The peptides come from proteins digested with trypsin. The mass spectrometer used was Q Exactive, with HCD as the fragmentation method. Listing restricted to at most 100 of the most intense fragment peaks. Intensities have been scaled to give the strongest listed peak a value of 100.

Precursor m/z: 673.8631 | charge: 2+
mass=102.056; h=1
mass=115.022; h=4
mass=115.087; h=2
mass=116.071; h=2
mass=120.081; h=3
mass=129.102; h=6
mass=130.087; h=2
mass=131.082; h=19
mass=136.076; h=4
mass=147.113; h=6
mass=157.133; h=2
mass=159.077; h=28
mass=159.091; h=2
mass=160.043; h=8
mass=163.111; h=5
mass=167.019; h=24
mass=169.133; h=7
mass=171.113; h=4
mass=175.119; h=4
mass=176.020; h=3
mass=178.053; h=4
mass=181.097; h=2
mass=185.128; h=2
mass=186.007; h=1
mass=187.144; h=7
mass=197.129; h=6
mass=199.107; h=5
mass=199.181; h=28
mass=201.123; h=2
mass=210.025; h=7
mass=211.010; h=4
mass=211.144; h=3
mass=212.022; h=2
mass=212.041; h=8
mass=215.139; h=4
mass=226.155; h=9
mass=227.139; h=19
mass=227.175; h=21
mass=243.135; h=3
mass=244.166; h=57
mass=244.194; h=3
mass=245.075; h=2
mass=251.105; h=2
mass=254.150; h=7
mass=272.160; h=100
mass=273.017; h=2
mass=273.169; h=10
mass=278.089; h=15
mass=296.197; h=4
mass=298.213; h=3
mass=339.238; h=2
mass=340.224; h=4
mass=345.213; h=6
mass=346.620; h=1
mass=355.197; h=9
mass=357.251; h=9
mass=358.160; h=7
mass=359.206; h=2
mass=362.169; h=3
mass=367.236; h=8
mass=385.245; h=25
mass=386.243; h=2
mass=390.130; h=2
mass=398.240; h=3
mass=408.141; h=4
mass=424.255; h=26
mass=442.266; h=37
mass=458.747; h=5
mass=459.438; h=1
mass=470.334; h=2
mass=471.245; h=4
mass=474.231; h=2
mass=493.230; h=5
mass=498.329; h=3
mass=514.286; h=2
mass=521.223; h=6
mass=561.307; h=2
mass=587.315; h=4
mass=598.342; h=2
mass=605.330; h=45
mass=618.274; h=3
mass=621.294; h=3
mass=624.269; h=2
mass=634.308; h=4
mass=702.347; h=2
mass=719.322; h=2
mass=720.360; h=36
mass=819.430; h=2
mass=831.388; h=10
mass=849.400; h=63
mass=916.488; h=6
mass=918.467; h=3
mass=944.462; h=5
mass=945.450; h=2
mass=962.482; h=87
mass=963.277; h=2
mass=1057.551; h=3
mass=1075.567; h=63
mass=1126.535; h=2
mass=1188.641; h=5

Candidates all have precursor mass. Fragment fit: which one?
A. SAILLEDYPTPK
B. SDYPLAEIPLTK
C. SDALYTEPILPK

Option A: SAILLEDYPTPK. Matched b and y ions: 13 for A, 1 for B and 4 for C.

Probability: 99%
Fragment assignments:
102.056 Imm-E
129.102 y(1)-H2O
130.087 y(1)-NH3
131.082 a(2)
136.076 Imm-Y
147.113 y(1)
157.133 internal AI-CO
159.077 b(2)
171.113 internal PT-CO
181.097 internal PT-H2O
185.128 internal AI
199.107 internal PT
199.181 internal IL-CO
215.139 internal LE-CO
226.155 y(2)-H2O
227.139 y(2)-NH3
227.175 internal IL
243.135 internal LE
244.166 y(2)
245.075 internal ED
254.150 b(3)-H2O
272.160 b(3)
298.213 internal AIL
345.213 y(3)
357.251 a(4)
358.160 internal LED
362.169 internal YPT
367.236 b(4)-H2O
385.245 b(4)
390.130 internal EDY-H2O
408.141 internal EDY
424.255 y(4)-H2O
442.266 y(4)
470.334 a(5)
471.245 internal LLED
498.329 b(5)
521.223 internal LEDY
587.315 y(5)-H2O
605.330 y(5)
702.347 y(6)-H2O
720.360 y(6)
831.388 y(7)-H2O
849.400 y(7)
945.450 y(8)-NH3
962.482 y(8)
1057.551 y(9)-H2O
1075.567 y(9)